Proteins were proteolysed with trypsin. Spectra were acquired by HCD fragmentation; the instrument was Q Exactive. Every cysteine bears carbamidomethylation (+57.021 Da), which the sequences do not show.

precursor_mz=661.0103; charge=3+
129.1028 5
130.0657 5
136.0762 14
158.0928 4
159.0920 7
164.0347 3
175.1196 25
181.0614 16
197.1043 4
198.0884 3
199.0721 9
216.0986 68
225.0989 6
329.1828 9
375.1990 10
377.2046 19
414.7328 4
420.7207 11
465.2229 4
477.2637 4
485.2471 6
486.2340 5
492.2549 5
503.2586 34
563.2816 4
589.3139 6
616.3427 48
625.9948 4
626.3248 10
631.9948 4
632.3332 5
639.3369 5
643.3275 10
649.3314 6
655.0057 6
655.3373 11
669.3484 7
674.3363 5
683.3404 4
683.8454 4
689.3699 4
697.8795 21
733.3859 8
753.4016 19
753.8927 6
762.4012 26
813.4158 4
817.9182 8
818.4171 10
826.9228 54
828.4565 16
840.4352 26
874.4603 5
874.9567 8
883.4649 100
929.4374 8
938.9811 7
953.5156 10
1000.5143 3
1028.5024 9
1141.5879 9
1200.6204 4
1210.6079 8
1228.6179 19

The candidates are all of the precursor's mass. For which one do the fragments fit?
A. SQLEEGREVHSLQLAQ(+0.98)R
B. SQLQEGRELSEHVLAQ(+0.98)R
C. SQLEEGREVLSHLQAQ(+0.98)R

Answer: C
Matching b and y ions: 15 for A, 6 for B and 22 for C.

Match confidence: 95%
Ion assignments: [(883.4649, "y15^2"), (216.0986, "b2"), (826.9228, "y14^2"), (616.3427, "y5"), (503.2586, "y4"), (762.4012, "y13^2"), (840.4352, "y7"), (175.1196, "y1"), (697.8795, "y12^2"), (753.4016, "y6"), (377.2046, "y6^2"), (1228.6179, "b11"), (420.7207, "y7^2"), (655.3373, "precursor-17^3"), (953.5156, "y8"), (818.4171, "y14-17^2"), (375.1990, "y3"), (199.0721, "b2-17"), (1141.5879, "b10"), (1028.5024, "b9"), (329.1828, "b3"), (1210.6079, "b11-18"), (817.9182, "y14-18^2"), (874.9567, "y15-17^2"), (929.4374, "b8"), (938.9811, "y16-17^2"), (655.0057, "precursor-18^3"), (753.8927, "y13-17^2"), (225.0989, "internal-SH"), (485.2471, "y4-18"), (589.3139, "y15^3"), (874.4603, "y15-18^2"), (632.3332, "y16^3+i"), (674.3363, "b12-18^2"), (486.2340, "y4-17"), (477.2637, "y8^2"), (631.9948, "y16^3"), (465.2229, "b8^2"), (683.8454, "b12^2+i"), (158.0928, "y1-17"), (689.3699, "y12-17^2"), (683.3404, "b12^2"), (1200.6204, "a11"), (197.1043, "internal-SH-28"), (1000.5143, "a9"), (198.0884, "b2-18")]